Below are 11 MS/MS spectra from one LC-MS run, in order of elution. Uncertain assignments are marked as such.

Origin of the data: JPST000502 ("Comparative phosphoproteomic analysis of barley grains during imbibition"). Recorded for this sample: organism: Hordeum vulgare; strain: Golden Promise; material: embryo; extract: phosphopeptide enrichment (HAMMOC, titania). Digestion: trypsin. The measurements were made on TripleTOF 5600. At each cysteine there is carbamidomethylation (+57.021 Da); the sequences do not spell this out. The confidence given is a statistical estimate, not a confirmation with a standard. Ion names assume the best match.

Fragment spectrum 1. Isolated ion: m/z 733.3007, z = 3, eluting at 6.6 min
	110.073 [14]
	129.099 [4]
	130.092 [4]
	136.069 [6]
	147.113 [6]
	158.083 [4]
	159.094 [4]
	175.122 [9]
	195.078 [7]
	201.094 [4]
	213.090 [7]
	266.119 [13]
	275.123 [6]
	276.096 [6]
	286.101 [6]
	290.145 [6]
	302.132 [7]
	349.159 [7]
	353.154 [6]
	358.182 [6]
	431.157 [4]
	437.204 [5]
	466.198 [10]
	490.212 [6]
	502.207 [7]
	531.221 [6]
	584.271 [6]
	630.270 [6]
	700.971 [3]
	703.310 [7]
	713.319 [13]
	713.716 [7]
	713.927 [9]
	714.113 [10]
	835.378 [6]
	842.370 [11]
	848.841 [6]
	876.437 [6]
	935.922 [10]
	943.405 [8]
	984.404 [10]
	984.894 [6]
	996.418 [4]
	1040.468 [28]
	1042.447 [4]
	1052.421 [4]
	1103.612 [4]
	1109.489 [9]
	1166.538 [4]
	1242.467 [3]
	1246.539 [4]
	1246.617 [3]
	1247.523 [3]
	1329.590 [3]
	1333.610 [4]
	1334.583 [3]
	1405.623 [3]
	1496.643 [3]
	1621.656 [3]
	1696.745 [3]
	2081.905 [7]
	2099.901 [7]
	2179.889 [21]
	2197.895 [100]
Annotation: y1 at 175.122; y2 at 290.145; y5 at 713.319; y6 at 842.370; y7 at 943.405; y8 at 1040.468; y14²⁺ at 848.841; y17²⁺ at 984.404; b3 at 302.132; b5 at 502.207; y9-H3PO4 at 1109.489; y10-H3PO4 at 1246.539; y13-H2O at 1621.656; y15-H3PO4²⁺ at 835.378; b2-H2O at 213.090; int. GHAS at 353.154; imm. H at 110.073
Likeliest peptide: ETAEAGHASHS(ph)PTEEFFDR (0.98)
Mods: phosphorylation on S11 | Chemical formula: C90H129N26O37P | Measured neutral mass: 2196.880 Da

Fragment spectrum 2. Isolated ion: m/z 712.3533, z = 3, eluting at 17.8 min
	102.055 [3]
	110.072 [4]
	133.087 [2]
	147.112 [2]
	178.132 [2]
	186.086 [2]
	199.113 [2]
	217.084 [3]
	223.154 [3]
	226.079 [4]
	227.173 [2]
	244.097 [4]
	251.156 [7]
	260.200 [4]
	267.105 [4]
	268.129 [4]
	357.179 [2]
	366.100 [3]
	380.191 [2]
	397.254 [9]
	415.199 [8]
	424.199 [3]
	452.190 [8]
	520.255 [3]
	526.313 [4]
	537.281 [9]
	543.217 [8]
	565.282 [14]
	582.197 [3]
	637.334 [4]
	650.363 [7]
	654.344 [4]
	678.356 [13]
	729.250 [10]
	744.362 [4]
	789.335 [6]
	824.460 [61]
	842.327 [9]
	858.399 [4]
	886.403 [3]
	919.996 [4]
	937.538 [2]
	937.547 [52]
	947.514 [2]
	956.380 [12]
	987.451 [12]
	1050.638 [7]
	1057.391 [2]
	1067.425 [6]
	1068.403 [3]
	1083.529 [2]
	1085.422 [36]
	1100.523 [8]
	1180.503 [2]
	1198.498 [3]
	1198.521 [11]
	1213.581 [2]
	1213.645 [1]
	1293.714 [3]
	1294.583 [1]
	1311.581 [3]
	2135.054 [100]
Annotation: y1 at 147.112; y2 at 260.200; y3 at 397.254; y5 at 654.344; y7 at 824.460; y8 at 937.547; y9 at 1050.638; y11 at 1293.714; b3 at 366.100; b6 at 729.250; b7 at 842.327; b8 at 956.380; b9 at 1085.422; b10 at 1198.498; b11 at 1311.581; y5-NH3 at 637.334; y16-H3PO4²⁺ at 919.996; b3-H3PO4 at 268.129; b4-H3PO4 at 415.199; b5-H2O at 582.197; b7-H3PO4 at 744.362; b8-H3PO4 at 858.399; b9-H3PO4 at 987.451; b9-H2O at 1067.425; b9-NH3 at 1068.403; b10-H3PO4 at 1100.523; b10-H2O at 1180.503; b11-NH3 at 1294.583; int. GQ at 186.086; int. IL at 227.173; int. EHL at 380.191; int. GQEH at 452.190; imm. E at 102.055; imm. H at 110.072
Likeliest peptide: TPS(ph)FSELNEILLGQEHLK (0.65); else T(ph)PSFSELNEILLGQEHLK (0.30)
Measured neutral mass: 2134.038 Da

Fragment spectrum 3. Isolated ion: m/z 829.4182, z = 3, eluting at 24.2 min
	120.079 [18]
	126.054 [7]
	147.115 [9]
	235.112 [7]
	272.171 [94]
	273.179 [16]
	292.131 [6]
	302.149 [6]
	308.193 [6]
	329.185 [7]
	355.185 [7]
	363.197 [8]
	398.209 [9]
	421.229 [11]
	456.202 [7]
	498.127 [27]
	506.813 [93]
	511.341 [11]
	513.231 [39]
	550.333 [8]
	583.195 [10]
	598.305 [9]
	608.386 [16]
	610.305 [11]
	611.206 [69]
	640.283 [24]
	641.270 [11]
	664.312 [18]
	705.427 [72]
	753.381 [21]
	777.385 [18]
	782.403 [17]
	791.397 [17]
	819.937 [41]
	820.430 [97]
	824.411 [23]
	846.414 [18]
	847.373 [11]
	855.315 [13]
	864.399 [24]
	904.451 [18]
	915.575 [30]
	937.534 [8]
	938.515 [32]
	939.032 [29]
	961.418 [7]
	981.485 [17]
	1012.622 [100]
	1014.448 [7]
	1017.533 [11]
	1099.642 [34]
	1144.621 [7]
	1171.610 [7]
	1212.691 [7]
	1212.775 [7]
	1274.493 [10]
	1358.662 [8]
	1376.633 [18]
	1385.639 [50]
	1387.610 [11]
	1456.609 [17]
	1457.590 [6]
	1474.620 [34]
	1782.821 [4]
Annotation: y1 at 147.115; y6 at 608.386; y7 at 705.427; y9 at 915.575; y10 at 1012.622; y10²⁺ at 506.813; y11 at 1099.642; y11²⁺ at 550.333; y18²⁺ at 938.515; b4 at 498.127; b5 at 611.206; b7 at 855.315; b11 at 1274.493; b12 at 1387.610; b13 at 1474.620; b5-H3PO4 at 513.231; b13-H3PO4 at 1376.633; b13-H2O at 1456.609; b13-NH3 at 1457.590; int. GFS at 292.131; int. PFG at 302.149; int. PFGFSQ at 664.312; imm. F at 120.079
Likeliest peptide: S(ph)QSDIPFGFSQLSPPLPPPAPVK (0.85); else SQS(ph)DIPFGFSQLSPPLPPPAPVK (0.05)
Mods: phosphorylation on S1 | Chemical formula: C113H173N26O35P | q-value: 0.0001 | Measured neutral mass: 2485.233 Da

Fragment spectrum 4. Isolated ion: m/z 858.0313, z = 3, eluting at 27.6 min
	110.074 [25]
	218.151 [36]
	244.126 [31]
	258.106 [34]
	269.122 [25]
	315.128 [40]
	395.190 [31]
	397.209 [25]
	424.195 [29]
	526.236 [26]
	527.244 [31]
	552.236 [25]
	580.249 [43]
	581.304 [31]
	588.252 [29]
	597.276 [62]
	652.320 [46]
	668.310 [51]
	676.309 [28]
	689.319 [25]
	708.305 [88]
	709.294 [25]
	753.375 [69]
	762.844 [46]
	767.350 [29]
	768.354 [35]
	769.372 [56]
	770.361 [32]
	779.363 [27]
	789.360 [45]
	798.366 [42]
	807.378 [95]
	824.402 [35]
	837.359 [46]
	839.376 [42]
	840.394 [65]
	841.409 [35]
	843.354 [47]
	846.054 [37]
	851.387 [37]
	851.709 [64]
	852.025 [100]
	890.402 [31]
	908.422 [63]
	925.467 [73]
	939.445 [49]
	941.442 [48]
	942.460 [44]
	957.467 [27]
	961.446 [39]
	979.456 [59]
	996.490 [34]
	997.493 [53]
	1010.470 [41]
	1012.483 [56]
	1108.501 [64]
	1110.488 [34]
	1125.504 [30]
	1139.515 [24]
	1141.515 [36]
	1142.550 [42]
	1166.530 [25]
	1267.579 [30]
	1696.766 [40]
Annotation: y2 at 218.151; y5 at 581.304; y6 at 652.320; y7 at 753.375; y8 at 824.402; y9 at 925.467; y10 at 996.490; b4 at 315.128; b7 at 580.249; b8 at 708.305; y8-NH3 at 807.378; y9-NH3 at 908.422; y10-NH3 at 979.456; y11-NH3 at 1108.501; y15-NH3²⁺ at 762.844; y16-NH3²⁺ at 798.366; precursor-H2O³⁺ at 852.025; int. ATA at 244.126; int. AEG at 258.106; imm. H at 110.074
Likeliest peptide: DAGAHGAQAT(ph)AEGTEEATATAAEYAK (0.70); else DAGAHGAQATAEGT(ph)EEATATAAEYAK (0.15)
Measured neutral mass: 2571.072 Da

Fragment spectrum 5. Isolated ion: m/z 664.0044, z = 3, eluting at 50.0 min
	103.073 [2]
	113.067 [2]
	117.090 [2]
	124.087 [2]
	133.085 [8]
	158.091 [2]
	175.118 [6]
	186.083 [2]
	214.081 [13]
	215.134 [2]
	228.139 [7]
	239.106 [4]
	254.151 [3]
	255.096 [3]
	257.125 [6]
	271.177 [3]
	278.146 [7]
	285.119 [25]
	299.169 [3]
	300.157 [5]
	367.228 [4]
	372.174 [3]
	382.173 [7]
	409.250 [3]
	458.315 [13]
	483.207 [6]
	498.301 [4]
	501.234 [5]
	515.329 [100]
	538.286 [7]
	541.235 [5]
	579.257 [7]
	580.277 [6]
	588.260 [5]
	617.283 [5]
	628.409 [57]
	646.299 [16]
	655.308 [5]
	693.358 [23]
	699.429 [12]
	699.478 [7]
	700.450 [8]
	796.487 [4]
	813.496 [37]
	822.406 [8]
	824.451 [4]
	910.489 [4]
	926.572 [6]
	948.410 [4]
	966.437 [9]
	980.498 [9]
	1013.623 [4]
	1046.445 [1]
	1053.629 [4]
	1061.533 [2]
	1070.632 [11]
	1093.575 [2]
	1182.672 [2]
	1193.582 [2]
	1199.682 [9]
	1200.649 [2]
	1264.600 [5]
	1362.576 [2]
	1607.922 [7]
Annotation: y1 at 175.118; y4 at 458.315; y5 at 515.329; y6 at 628.409; y8 at 813.496; y9 at 926.572; y10 at 1013.623; y11 at 1070.632; y12 at 1199.682; y16 at 1607.922; b14 at 1362.576; y1-NH3 at 158.091; y2-NH3 at 271.177; y5-NH3 at 498.301; b3-H3PO4 at 214.081; b4-H3PO4 at 285.119; b5-H3PO4 at 382.173; b7-H3PO4 at 580.277; b8-H3PO4 at 693.358; b9-H3PO4 at 822.406; b11-H3PO4 at 966.437; b13-H3PO4 at 1193.582; b14-H3PO4 at 1264.600; int. LNA at 299.169; int. IEG at 300.157; int. PPTIE at 538.286
Likeliest peptide: SGS(ph)APPTIEGSLNAIGGLLR (0.50); else S(ph)GSAPPTIEGSLNAIGGLLR (0.45)
Measured neutral mass: 1988.991 Da

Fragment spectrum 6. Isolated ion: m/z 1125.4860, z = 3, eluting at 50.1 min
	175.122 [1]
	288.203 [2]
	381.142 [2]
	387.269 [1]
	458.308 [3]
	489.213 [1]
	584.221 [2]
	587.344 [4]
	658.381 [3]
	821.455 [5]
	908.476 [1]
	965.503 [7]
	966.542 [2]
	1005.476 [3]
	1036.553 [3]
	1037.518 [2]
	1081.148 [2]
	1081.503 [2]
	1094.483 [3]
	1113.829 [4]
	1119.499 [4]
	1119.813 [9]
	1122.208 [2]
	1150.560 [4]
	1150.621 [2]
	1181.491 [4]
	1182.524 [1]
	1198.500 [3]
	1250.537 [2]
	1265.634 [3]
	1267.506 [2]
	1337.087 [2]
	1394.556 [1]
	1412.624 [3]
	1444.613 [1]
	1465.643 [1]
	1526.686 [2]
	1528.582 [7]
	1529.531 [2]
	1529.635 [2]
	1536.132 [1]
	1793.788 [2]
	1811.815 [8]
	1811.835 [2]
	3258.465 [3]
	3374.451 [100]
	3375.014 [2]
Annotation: y1 at 175.122; y2 at 288.203; y3 at 387.269; y4 at 458.308; y5 at 587.344; y6 at 658.381; y7 at 821.455; y8 at 908.476; y9 at 965.503; y10 at 1036.553; y12 at 1265.634; y13 at 1412.624; y14 at 1526.686; y17 at 1811.815; y19²⁺ at 1005.476; y23²⁺ at 1250.537; y27²⁺ at 1444.613; b27²⁺ at 1394.556; y17-H2O at 1793.788; y29-NH3²⁺ at 1536.132; b6-H2O at 584.221; b11-NH3 at 1094.483; b12-NH3 at 1181.491; b15-H3PO4 at 1465.643; precursor-H2O³⁺ at 1119.499; precursor-NH3³⁺ at 1119.813; precursor at 3374.451
Likeliest peptide: QGTEADTATHVSS(ph)PTPTSNM(ox)DNAGSYAEAVLR (0.80); else QGTEADTATHVSSPT(ph)PTSNM(ox)DNAGSYAEAVLR (0.10); else QGTEADTATHVS(ph)SPTPTSNM(ox)DNAGSYAEAVLR (0.10)
Measured neutral mass: 3373.436 Da

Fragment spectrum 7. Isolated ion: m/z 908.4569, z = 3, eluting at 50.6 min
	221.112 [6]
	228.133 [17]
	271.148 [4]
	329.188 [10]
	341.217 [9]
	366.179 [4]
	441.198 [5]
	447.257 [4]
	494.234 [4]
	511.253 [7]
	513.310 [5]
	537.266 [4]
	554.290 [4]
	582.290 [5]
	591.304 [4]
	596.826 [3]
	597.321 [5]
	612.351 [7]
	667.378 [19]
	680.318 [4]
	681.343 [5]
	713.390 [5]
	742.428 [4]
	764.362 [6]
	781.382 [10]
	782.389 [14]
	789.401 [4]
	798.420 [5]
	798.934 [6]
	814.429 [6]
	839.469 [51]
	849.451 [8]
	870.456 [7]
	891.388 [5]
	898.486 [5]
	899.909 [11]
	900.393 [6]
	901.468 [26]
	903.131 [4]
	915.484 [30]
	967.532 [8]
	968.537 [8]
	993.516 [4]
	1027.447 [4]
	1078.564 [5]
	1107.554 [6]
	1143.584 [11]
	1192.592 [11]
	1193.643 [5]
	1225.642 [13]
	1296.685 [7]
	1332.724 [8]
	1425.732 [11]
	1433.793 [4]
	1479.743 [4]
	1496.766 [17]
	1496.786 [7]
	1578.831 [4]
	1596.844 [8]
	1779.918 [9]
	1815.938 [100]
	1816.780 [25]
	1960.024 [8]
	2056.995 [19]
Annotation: y3 at 329.188; y5 at 513.310; y7 at 742.428; y8 at 839.469; y9 at 967.532; y11²⁺ at 596.826; y12²⁺ at 680.318; y19 at 2056.995; b2 at 228.133; b3 at 341.217; b7 at 667.378; y10-NH3 at 1078.564; y13-H3PO4 at 1332.724; y9 13C at 968.537
Likeliest peptide: INIPTGAPQTNSVAS(ph)PQQPTQALGPR (0.85)
Mods: phosphorylation on S15 | Chemical formula: C113H188N35O41P | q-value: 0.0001 | Measured neutral mass: 2722.349 Da

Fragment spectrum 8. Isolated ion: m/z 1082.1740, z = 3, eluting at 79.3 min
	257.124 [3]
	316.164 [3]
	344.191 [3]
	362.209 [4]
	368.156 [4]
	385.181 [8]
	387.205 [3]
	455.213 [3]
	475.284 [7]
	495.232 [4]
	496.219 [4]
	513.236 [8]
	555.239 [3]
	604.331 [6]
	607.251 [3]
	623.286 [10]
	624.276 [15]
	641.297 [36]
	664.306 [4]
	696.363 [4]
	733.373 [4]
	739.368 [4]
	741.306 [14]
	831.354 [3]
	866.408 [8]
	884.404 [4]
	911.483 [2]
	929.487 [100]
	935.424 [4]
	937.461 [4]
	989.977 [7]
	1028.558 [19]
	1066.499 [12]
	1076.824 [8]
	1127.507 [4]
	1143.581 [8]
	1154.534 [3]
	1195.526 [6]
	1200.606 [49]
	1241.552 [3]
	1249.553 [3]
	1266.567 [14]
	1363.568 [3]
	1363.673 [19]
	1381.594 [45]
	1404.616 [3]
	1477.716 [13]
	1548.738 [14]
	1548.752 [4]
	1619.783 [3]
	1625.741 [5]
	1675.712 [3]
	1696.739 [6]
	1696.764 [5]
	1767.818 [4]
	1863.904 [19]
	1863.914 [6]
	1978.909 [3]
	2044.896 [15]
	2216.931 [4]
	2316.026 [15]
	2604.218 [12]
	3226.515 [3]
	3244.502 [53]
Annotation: y3 at 362.209; y4 at 475.284; y5 at 604.331; y6 at 733.373; y8 at 929.487; y9 at 1028.558; y10 at 1143.581; y11 at 1200.606; y12 at 1363.673; y13 at 1477.716; y13²⁺ at 739.368; y14 at 1548.752; y15 at 1619.783; y17 at 1863.914; y18 at 1978.909; y18²⁺ at 989.977; y21²⁺ at 1154.534; y24 at 2604.218; b2 at 257.124; b3 at 385.181; b4 at 513.236; b5 at 641.297; b7 at 866.408; b8 at 937.461; b9 at 1066.499; b10 at 1195.526; b11 at 1266.567; b12 at 1381.594; b14 at 1625.741; b15 at 1696.764; b16 at 1767.818; b18 at 2044.896; b20 at 2216.931; b21 at 2316.026; y3-H2O at 344.191; y8-H2O at 911.483; b3-NH3 at 368.156; b4-H2O at 495.232; b4-NH3 at 496.219; b5-H2O at 623.286; b5-NH3 at 624.276; b11-NH3 at 1249.553; b12-H2O at 1363.568; precursor at 3244.502; int. PFA at 316.164; int. PFAA at 387.205; int. PVEE at 455.213; int. PQAEE at 555.239; int. PFAANY at 664.306
Likeliest peptide: QQQQQPQAEEADPFAANYGDVPVEEIQSK (0.99)
Mods: none | Chemical formula: C139H210N38O52 | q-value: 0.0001 | Measured neutral mass: 3243.500 Da

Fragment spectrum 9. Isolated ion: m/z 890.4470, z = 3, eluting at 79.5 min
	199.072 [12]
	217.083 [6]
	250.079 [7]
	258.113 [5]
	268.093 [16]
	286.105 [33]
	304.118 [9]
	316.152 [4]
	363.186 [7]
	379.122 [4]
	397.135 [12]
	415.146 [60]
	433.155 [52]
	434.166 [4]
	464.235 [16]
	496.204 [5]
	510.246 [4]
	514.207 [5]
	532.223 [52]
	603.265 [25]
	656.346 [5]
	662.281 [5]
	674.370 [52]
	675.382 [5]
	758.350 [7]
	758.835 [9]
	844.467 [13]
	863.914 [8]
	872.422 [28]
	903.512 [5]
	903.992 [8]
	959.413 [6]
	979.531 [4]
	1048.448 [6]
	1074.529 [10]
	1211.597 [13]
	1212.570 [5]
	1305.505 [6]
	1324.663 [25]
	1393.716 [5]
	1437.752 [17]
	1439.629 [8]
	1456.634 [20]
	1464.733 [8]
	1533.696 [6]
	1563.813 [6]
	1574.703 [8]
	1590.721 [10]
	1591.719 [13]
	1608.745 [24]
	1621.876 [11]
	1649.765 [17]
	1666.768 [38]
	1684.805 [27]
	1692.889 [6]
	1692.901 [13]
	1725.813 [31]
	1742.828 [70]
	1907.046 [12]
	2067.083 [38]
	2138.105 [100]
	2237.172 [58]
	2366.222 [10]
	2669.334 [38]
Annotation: y3 at 363.186; y4 at 464.235; y6 at 674.370; y8 at 844.467; y10 at 1074.529; y11 at 1211.597; y12 at 1324.663; y13 at 1437.752; y15 at 1621.876; y16 at 1692.901; y17²⁺ at 903.512; y18 at 1907.046; y19 at 2067.083; y20 at 2138.105; y21 at 2237.172; y22 at 2366.222; b2 at 217.083; b3 at 304.118; b4 at 433.155; b5 at 532.223; b6 at 603.265; b10 at 1048.448; b2-H2O at 199.072; b3-H2O at 286.105; b4-H2O at 415.146; b5-H2O at 514.207; b9-H2O at 959.413; precursor at 2669.334; int. SEV at 316.152
Likeliest peptide: (ac)-SSSEVACTLAALILHDDGIPITSEK (0.99)
Mods: acetylation on the N-terminus | Chemical formula: C114H189N29O42S | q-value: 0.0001 | Measured neutral mass: 2668.319 Da

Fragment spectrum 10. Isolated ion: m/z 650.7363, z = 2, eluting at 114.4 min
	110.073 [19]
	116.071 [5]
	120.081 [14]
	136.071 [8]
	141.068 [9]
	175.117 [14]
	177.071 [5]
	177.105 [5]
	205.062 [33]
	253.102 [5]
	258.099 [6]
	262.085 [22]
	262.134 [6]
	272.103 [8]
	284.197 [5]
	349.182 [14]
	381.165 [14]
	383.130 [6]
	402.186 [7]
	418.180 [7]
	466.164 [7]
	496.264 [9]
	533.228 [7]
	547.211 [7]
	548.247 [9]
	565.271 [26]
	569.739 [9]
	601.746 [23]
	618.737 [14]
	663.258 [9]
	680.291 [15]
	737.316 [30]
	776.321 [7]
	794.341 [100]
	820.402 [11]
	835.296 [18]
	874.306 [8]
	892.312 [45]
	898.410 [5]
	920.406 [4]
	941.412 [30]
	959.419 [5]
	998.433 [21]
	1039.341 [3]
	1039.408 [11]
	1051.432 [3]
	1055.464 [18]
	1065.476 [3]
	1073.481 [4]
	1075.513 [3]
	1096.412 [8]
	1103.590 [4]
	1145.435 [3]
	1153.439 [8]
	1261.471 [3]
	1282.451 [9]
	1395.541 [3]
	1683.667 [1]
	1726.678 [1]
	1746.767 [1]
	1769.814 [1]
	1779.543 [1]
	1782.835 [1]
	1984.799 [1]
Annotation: y1 at 175.117; y3 at 349.182; y5 at 663.258; y7 at 835.296; y8 at 892.312; y9 at 1039.408; y10 at 1096.412; y11 at 1153.439; b2 at 205.062; b3 at 262.085; b10 at 1039.341; y5-H3PO4 at 565.271; y6-H3PO4 at 680.291; y7-H3PO4 at 737.316; y8-H3PO4 at 794.341; y8-H2O at 874.306; y9-H3PO4 at 941.412; y10-H3PO4 at 998.433; y11-H3PO4 at 1055.464; a2 at 177.071; precursor-H3PO4²⁺ at 601.746; precursor-CH4SO²⁺ at 618.737; imm. F at 120.081
Likeliest peptide: M(ox)GGFGGDS(ph)FSSR (0.90)
Mods: oxidation on M1 and phosphorylation on S8 | Chemical formula: C50H74N15O22PS | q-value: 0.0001 | Measured neutral mass: 1299.458 Da

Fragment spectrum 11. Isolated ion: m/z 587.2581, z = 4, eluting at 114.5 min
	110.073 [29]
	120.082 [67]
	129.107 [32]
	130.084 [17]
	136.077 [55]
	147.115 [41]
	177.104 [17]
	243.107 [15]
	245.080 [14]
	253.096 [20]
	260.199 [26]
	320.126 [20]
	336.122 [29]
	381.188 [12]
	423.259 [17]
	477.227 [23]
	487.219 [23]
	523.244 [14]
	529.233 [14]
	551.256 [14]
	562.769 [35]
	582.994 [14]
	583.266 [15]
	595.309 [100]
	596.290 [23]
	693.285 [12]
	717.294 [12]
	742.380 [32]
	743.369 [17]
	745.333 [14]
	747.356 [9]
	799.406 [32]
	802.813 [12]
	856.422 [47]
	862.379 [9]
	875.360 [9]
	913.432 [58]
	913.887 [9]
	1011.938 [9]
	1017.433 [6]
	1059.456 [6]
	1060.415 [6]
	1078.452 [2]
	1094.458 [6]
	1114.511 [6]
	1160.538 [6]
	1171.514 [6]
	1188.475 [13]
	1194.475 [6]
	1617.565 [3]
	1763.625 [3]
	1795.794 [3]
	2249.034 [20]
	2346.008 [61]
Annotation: y1 at 147.115; y2 at 260.199; y3 at 423.259; y5 at 595.309; y6 at 742.380; y7 at 799.406; y8 at 856.422; y9 at 913.432; y20²⁺ at 1017.433; b10²⁺ at 487.219; b14²⁺ at 717.294; b17²⁺ at 802.813; y1-NH3 at 130.084; y21-H3PO4²⁺ at 1011.938; b9-H3PO4 at 747.356; precursor-H3PO4⁴⁺ at 562.769; precursor-NH3⁴⁺ at 582.994; precursor at 2346.008; int. DE at 245.080; int. FGD at 320.126; int. GDY at 336.122; imm. H at 110.073; imm. F at 120.082; imm. Y at 136.077
Likeliest peptide: KPSGGS(ph)HGGKDESEGGGFGDYLK (0.60); else KPS(ph)GGSHGGKDESEGGGFGDYLK (0.35)
Measured neutral mass: 2345.003 Da